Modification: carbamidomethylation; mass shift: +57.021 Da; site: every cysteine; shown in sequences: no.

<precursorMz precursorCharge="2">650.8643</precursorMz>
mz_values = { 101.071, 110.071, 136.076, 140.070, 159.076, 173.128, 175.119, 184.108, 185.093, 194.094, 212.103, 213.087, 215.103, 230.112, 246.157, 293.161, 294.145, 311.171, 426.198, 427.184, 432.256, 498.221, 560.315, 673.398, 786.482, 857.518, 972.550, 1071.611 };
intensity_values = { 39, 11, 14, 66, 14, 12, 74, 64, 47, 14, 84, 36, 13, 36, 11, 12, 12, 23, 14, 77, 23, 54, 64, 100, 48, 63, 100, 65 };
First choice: QTVDALIQSVAR, 0.99
Modifications: none | Monoisotopic mass: 1299.7147 Da | Intensity explained: 78% | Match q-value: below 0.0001 | Observed mass: 1299.714 Da
Ion assignments: 673.398: y6, 972.550: y9, 212.103: b2-H2O, 427.184: b4-NH3, 175.119: y1, 1071.611: y10, 560.315: y5, 857.518: y8, 498.221: b5-NH3, 786.482: y7, 101.071: a1, 230.112: b2, 213.087: b2-NH3, 432.256: y4, 311.171: b3-H2O, 426.198: b4-H2O, 215.103: internal-VD, 246.157: y2

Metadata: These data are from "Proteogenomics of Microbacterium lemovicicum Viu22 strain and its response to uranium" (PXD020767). Sample species: Microbacterium sp. LEw-1055. Protease used: trypsin. Data were collected on Q Exactive HF.